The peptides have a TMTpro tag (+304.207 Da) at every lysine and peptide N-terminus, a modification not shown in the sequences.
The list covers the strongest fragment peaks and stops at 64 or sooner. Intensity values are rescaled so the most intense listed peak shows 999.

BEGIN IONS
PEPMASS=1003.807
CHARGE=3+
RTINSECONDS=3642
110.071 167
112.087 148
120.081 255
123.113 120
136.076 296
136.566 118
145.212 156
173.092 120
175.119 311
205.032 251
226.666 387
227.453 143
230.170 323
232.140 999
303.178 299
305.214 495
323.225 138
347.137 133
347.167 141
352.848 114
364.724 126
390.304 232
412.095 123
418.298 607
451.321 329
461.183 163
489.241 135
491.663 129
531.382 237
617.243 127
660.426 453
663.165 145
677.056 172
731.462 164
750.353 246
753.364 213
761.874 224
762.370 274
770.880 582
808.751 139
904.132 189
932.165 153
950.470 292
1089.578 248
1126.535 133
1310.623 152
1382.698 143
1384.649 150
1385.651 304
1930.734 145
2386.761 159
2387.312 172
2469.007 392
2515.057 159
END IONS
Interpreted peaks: 175.119 (y1), 232.140 (y2), 347.167 (y3), 418.298 (b1), 531.382 (b2), 660.426 (b3), 731.462 (b4), 1089.578 (b7), 750.353 (y6-NH3), 950.470 (y8-NH3), 390.304 (a1), 112.087 (R-NH3 immonium), 136.076 (Y immonium), 305.214 (intact tag)
Suggested sequence: LIEAEDNM[Oxidation]NCQM[Oxidation]SNITVTYRDGR
Match confidence: probable
PTMs: oxidation on M8 and oxidation on M12 | Chemical formula: C116[13C]7H202N34[15N]2O45S3 | Share of listed intensity explained: 38% | Species: Homo sapiens | Residues the ladder does not order: E5-N7, M8-R20

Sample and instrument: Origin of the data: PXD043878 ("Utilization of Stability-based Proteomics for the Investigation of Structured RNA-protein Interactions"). Taxon: Homo sapiens. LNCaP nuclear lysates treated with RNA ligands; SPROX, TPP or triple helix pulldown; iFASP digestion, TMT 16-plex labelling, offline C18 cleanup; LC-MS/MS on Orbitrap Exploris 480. The sample: strain: LNCaP; material: nuclear lysate. Digestion was done with trypsin. How were the spectra acquired? On Orbitrap Exploris 480, using HCD.